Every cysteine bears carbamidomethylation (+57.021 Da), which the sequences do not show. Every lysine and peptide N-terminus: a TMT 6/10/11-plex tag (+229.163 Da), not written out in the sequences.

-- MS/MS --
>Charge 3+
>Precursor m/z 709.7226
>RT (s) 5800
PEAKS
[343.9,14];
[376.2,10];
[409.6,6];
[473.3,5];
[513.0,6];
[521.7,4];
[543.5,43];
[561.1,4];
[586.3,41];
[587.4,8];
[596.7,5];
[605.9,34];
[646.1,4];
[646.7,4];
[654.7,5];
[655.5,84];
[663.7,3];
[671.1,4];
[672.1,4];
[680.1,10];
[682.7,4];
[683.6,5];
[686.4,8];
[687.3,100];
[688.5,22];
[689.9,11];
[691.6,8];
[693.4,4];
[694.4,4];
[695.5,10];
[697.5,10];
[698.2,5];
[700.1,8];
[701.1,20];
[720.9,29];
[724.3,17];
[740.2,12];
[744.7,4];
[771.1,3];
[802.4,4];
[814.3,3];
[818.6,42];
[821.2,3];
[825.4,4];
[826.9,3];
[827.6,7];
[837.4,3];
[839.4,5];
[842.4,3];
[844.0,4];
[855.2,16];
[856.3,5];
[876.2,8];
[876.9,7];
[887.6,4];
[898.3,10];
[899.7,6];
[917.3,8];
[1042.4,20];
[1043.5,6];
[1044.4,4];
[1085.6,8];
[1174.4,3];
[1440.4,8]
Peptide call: QEVPSQGSPAVMPDVK (0.99)
Theoretical neutral mass: 2126.1447 Da | Error: +0.6 ppm | Protein's organism: Mus musculus | Measured neutral mass: 2126.146 Da | Order taken from the database: Q1-V3, P4-Q6, G7-S8, P9-A10, P13-D14
Peak labels:
376.2: y1
521.7: b8 2+
543.5: y8 2+
586.3: b3
587.4: b3 isotope
596.7: b10-H2O 2+
605.9: b10 2+
655.5: b11 2+
687.3: y4
688.5: y4 isotope
720.9: b12 2+
818.6: y5
826.9: b14 2+
898.3: b6
917.3: y6
1042.4: b8
1043.5: b8 isotope
1085.6: y8

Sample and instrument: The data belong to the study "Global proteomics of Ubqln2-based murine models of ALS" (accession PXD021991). The study's record names Homo sapiens and Mus musculus. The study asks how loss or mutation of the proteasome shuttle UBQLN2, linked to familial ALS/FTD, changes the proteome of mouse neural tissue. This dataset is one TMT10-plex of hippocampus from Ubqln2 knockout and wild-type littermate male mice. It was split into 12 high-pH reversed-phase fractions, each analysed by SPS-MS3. The sample: material: hippocampus; tmt channels: Ubqln2 knockout and wild type littermates mixed; method: TMT10-plex SPS-MS3, Orbitrap Fusion; fraction: 12. Protein digestion was performed with trypsin. Fragment ions were generated by CID. The fragment scans are low resolution (about ±0.5 m/z).